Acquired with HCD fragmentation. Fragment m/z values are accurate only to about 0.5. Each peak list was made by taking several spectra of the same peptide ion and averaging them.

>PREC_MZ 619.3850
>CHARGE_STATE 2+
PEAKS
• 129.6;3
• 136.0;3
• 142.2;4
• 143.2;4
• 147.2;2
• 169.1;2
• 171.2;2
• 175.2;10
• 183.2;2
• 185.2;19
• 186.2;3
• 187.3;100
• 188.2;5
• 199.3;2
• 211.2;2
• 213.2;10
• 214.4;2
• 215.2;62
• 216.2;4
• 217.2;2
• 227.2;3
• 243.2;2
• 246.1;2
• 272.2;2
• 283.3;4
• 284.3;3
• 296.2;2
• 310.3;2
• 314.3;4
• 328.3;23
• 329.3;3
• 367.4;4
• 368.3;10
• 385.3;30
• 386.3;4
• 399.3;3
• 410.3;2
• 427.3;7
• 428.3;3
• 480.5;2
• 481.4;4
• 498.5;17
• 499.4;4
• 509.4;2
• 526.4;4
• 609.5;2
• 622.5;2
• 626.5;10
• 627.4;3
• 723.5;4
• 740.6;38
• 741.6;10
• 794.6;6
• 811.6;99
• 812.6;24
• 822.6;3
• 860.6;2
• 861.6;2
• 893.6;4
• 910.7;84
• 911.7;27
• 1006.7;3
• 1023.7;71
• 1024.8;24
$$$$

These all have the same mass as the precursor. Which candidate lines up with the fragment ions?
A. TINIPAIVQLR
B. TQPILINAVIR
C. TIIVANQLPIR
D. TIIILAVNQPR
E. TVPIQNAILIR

C, namely TIIVANQLPIR.

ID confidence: high
Fragment annotation: 175.2 = y1, 187.3 = a2, 215.2 = b2, 310.3 = b3-H2O, 328.3 = b3, 367.4 = y3-H2O, 368.3 = y3-NH3, 385.3 = y3, 386.3 = y3 13C, 399.3 = a4, 427.3 = b4, 498.5 = y4 or b5, 609.5 = y5-NH3, 626.5 = y5, 627.4 = y5 13C, 740.6 = y6, 741.6 = y6 13C, 794.6 = y7-NH3, 811.6 = y7, 812.6 = y7 13C, 893.6 = y8-NH3, 910.7 = y8, 911.7 = y8 13C, 1006.7 = y9-NH3, 1023.7 = y9, 1024.8 = y9 13C